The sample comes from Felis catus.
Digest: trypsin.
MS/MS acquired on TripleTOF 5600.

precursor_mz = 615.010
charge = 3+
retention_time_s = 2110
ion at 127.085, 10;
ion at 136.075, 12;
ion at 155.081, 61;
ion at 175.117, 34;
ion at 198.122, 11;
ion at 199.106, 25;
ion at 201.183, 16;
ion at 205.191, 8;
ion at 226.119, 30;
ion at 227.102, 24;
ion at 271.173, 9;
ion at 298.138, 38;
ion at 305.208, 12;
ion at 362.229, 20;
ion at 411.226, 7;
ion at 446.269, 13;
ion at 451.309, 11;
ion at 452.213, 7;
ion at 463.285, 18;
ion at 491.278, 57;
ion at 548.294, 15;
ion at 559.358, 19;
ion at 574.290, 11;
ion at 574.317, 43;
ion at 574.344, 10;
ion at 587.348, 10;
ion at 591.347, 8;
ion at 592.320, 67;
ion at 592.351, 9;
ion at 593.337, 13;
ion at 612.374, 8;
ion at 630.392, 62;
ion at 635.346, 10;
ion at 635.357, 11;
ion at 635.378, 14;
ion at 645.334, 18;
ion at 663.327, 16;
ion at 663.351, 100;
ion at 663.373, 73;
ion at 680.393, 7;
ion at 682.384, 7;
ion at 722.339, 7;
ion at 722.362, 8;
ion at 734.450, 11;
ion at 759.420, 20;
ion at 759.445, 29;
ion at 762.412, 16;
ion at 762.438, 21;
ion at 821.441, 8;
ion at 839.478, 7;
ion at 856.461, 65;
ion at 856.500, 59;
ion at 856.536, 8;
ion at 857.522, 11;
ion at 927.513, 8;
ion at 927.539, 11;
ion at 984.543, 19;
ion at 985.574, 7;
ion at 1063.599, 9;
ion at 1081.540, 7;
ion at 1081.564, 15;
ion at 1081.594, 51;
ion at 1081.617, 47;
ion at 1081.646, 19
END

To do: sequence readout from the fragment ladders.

The precursor ion at m/z 615.010 carries charge 3+, so its neutral mass is 1842.008 Da.

y ladder (C-terminus first), start = water + proton (19.018):
y1 175.117: +156.099 = R
y? 446.269: +271.152 = unidentified residues
y? 559.358: +113.089 = L/I
y? 630.392: +71.034 = A
y? 759.445: +129.053 = E
y? 856.500: +97.055 = P
y? 984.543: +128.043 = possibly Q, or A + G (order not shown)
y? 1081.594: +97.051 = P
How far from the last y ion to MH+? 761.42 = unidentified residues

The b ladder begins at 1.007 (a proton) and is read from the N-terminus:
b1 362.229: +361.222 = G with the terminal +304.21
b2 491.278: +129.049 = E
b3 592.320: +101.042 = T
b4 663.351: +71.031 = A
b5 762.438: +99.087 = V

Putting the steps together: (+304.21)-GETAVP{128.043}PEAL{271.152}R. This is not a full sequence. Read L as L or I.

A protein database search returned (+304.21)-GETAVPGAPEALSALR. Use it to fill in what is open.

GA accounts for the 128.043 gap (calc. 128.059).
SAL accounts for the 271.152 gap (calc. 271.153).
The whole peptide comes to 1842.015 Da, against 1842.008 measured.

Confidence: very high
Fragment matches: {"663.351": "b4", "592.320": "b3", "630.392": "y6", "155.081": "int(PG)", "856.500": "y8", "491.278": "b2", "1081.594": "y11", "574.317": "b3-H2O", "298.138": "int(APE)", "175.117": "y1", "226.119": "int(PGA)", "759.445": "y7", "199.106": "int(PE-CO)", "227.102": "int(PE)", "762.438": "b5", "362.229": "b1", "559.358": "y5", "984.543": "y10", "463.285": "a2", "446.269": "y4", "127.085": "int(PG-CO)", "1063.599": "y11-H2O", "271.173": "y2-NH3", "927.513": "y9", "612.374": "y6-H2O", "452.213": "int(PGAPE)", "839.478": "y8-NH3"}